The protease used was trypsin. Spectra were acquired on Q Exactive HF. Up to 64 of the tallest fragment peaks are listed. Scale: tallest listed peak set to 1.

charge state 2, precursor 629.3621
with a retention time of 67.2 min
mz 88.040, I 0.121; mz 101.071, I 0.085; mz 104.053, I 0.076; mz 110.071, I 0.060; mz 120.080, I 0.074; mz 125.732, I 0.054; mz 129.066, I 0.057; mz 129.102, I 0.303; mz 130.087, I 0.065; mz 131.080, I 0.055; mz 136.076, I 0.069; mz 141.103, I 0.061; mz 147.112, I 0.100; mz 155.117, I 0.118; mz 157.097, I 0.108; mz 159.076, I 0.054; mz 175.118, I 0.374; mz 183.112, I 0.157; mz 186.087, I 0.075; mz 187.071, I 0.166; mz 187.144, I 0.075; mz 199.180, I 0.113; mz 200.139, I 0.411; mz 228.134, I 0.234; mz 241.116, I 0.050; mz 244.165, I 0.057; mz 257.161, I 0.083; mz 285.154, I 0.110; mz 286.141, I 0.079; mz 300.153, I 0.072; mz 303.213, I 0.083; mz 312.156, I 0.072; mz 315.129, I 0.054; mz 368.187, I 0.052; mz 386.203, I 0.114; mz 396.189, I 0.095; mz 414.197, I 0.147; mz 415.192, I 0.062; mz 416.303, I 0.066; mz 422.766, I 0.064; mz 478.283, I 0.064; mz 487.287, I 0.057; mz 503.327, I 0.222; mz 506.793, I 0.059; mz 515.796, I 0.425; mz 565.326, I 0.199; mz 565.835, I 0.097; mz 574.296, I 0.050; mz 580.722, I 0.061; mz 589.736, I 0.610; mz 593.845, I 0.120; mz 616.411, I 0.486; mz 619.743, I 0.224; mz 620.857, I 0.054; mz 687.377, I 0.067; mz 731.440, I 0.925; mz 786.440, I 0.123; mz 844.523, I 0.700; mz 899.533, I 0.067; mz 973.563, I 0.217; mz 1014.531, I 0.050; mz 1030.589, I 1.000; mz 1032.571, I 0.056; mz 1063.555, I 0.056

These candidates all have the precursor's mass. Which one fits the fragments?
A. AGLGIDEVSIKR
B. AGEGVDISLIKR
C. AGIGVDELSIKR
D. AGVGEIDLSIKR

D, i.e. AGVGEIDLSIKR. b and y ions with a match: 8 for A, 11 for B, 8 for C and 18 for D.

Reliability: 99%
Peak assignments:
y1 +R 175.118
y2 +K 303.213
y3 +I 416.303
y4 +S 503.327
y5 +L 616.411
y6 +D 731.440
y7 +I 844.523
y7++ 422.766
y8 +E 973.563
y8++ 487.287
y9 +G 1030.589
y9++ 515.796
y10++ +V 565.326
y11++ +G 593.845
b2 +AG 129.066
b3 +V 228.134
b4 +G 285.154
b5 +E 414.197
y8-H2O++ 478.283
y9-H2O++ 506.793
b5-H2O 396.189
a2 101.071
a3 200.139
a4 257.161
a5 386.203
internal GV-CO 129.102
internal GV 157.097
internal GE-CO 159.076
internal GE 187.071
internal VGE 286.141
internal GEI 300.153
imm(D) 88.040